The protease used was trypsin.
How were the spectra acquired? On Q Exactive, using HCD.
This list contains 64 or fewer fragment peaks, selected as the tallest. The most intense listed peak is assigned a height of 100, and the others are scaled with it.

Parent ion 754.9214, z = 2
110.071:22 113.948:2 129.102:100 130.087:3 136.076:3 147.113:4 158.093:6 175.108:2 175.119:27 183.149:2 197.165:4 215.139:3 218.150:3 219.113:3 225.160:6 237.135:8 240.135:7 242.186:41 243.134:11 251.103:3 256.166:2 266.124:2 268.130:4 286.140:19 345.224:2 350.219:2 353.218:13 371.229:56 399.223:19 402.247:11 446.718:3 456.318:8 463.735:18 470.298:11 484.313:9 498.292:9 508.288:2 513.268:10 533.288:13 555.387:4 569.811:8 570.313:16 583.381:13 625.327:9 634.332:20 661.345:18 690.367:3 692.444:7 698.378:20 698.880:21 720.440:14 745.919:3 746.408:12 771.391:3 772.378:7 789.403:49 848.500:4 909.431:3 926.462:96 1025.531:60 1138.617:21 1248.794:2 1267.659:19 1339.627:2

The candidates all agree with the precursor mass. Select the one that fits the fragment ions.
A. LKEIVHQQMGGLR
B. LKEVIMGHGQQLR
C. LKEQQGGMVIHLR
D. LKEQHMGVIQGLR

Answer A: LKEIVHQQMGGLR. Count of matched b and y ions: 21 for A, 12 for B, 8 for C and 9 for D.

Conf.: 99%
Peak labels:
mz,ion
110.071,Imm-H
158.093,y1-NH3
175.119,y1
215.139,internal EI-CO
225.160,b2-NH3
237.135,internal VH
242.186,b2
243.134,internal EI
266.124,internal HQ
345.224,y3
350.219,internal IVH
353.218,b3-H2O
371.229,b3
402.247,y4
456.318,a4
463.735,y8++
470.298,internal KEIV
484.313,b4
513.268,y9++
533.288,y5
555.387,a5
569.811,y10++
583.381,b5
625.327,y11-H2O++
634.332,y11++
661.345,y6
692.444,a6
698.378,y12++
698.880,y12++ isotope
720.440,b6
745.919,precursor-H2O++
746.408,precursor-NH3++
772.378,y7-NH3
789.403,y7
848.500,b7
909.431,y8-NH3
926.462,y8
1025.531,y9
1138.617,y10
1267.659,y11